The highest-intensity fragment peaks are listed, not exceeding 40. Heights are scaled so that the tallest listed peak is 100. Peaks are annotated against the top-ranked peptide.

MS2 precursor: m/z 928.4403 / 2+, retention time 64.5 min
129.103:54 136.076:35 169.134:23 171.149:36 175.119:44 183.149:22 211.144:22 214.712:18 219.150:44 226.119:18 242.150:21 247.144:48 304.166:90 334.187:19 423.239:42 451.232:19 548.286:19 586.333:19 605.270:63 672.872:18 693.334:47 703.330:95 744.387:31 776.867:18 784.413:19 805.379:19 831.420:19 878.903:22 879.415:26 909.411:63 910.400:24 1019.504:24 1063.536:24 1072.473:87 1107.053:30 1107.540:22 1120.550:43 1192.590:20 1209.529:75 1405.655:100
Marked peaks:
175.12,y1 +R
693.33,y6
909.41,y8 +TD
1072.47,y9 +Y
1209.53,y10 +H
605.27,y10(2+)
1405.66,y12 +PV
703.33,y12(2+)
776.87,y13(2+) +F
805.38,y14(2+) +G
878.90,y15(2+) +F
247.14,b2 +VF
304.17,b3 +G
451.23,b4 +F
548.29,b5 +P
784.41,b7 +VH
219.15,a2
423.24,a4
334.19,internal PVH
136.08,imm(Y)
Shortlist:
- VFGFPVHYTDVSNMSR | 99%
Molecular formula: C84H122N22O24S
Error: -3.4 ppm
Protein match: DNA (cytosine-5)-methyltransferase 3A (Dnmt3a, O88508)
Location: 863-878
Observed mass: 1854.866 Da
Order not fixed by the main ion series: T9-D10, V11-S15

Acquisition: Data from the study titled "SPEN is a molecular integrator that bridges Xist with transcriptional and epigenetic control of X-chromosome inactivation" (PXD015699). The sample was obtained from Mus musculus. enzyme=trypsin. Instrument = Q Exactive HF-X; fragmentation = HCD.